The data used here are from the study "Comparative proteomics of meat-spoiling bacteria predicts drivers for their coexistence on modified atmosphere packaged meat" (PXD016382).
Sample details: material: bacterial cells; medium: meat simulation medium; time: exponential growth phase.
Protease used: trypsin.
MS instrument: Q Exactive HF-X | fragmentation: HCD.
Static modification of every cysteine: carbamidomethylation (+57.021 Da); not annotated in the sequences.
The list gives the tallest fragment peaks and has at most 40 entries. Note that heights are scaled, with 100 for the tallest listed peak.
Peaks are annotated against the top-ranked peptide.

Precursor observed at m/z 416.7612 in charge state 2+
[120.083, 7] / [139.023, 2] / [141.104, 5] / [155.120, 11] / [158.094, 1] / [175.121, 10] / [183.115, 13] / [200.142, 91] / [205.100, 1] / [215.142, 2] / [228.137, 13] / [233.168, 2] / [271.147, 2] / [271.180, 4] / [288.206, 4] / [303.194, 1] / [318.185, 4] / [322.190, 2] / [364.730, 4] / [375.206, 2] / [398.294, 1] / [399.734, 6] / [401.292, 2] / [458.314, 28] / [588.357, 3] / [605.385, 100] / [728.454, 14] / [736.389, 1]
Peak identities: 175.12 is y1 +R; 288.21 is y2 +L; 401.29 is y3 +I; 458.31 is y4 +G; 605.39 is y5 +F; 303.19 is y5^2+; 228.14 is b2 +NI; 375.21 is b3 +F; 158.09 is y1-NH3; 271.18 is y2-NH3; 588.36 is y5-NH3; 200.14 is a2; 205.10 is int. FG; 318.19 is int. IFG; 120.08 is Imm-F
Proposed sequence: NIFGILR [near certain]
Calculated mass: 831.4967 Da | Precursor mass error: +13.4 ppm | Explained intensity: 81% | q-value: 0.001 | From protein: 5-bromo-4-chloroindolyl phosphate hydrolysis family protein (RAK27_16025, A0AAW9JTI7) | Protein positions: 7-13 | Organism: Carnobacterium maltaromaticum | Residues the ladder does not order: N1-I2